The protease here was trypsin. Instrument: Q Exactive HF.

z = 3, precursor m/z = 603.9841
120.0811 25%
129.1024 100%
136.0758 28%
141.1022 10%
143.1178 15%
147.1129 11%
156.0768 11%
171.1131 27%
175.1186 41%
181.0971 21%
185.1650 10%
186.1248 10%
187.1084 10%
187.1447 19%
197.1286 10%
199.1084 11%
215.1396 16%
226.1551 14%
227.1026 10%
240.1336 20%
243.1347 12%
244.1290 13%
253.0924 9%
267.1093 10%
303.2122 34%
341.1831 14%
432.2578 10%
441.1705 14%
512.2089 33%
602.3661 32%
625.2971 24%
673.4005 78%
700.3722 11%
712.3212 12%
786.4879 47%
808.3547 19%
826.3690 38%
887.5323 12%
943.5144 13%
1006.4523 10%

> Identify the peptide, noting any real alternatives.
SSEHAISNPTLAGIEKR (confidence 99%)

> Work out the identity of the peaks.
175.1186 (y1); 303.2122 (y2); 432.2578 (y3); 602.3661 (y5); 673.4005 (y6); 786.4879 (y7); 887.5323 (y8); 441.1705 (b4); 512.2089 (b5); 625.2971 (b6); 712.3212 (b7); 826.3690 (b8); 808.3547 (b8-H2O); 1006.4523 (b10-H2O); 143.1178 (int GI-CO); 171.1131 (int GI); 181.0971 (int PT-H2O); 187.1447 (int TL-CO); 197.1286 (int TL-H2O); 199.1084 (int PT); 215.1396 (int TL); 243.1347 (int IE); 267.1093 (int EH)

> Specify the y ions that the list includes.
y1, y2, y3, y5, y6, y7 and y8.

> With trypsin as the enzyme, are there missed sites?
After K16; 1 in total.

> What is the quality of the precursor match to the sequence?
m/z calculated: 603.9866. Resulting error: -4.2 ppm.

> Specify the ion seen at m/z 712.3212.
The ion at m/z 712.3212 is b7, corresponding to the first 7 residues (SSEHAIS), charge 1+.